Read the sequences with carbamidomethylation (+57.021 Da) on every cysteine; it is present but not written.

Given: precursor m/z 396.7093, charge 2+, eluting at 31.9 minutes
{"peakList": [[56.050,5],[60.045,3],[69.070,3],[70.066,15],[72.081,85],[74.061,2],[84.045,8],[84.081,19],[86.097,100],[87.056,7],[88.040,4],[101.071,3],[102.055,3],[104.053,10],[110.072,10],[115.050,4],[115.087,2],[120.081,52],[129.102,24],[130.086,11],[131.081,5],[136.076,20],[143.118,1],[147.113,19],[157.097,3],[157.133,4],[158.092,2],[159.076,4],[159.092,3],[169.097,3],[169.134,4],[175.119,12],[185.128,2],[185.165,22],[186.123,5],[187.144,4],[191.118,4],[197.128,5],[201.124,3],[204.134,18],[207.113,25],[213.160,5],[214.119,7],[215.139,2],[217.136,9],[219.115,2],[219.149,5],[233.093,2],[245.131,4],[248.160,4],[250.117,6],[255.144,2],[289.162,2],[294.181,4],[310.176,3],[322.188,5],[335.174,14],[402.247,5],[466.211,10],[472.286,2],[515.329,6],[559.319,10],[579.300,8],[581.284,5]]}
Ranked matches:
1. GGVIMMGK	99%
Mods: none
Calculated mass: 791.4034 Da
Intensity explained: 58%
Bond coverage: 6 of 7
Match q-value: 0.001
Measured neutral mass: 791.404 Da
What each peak is:
V immonium: 72.081
K-NH3 immonium: 84.081
L/I immonium: 86.097
a2: 87.056
M immonium: 104.053
b2: 115.050
y1-H2O: 129.102
y1-NH3: 130.086
y1: 147.113
GV internal: 157.097
VI-CO internal: 185.165
a3: 186.123
y2: 204.134
VI internal: 213.160
b3: 214.119
IM-CO internal: 217.136
IM internal: 245.131
y3: 335.174
y4: 466.211
y5: 579.300

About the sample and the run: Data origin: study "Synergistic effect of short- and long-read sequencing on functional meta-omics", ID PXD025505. The study compares short-read, long-read and hybrid metagenomic assemblies for gene and protein prediction. For one human fecal sample from a healthy volunteer, metatranscriptomic and metaproteomic data were used to check the metagenome-based protein predictions. The single metaproteomic run is searched against the predicted protein databases. Experimental condition: organism: human gut metagenome; material: feces; clinical group: healthy; extract: protein fraction from sequential DNA/RNA/protein extraction, in-gel tryptic digest. The peptides result from digestion with trypsin. The measurements were made on Q Exactive HF.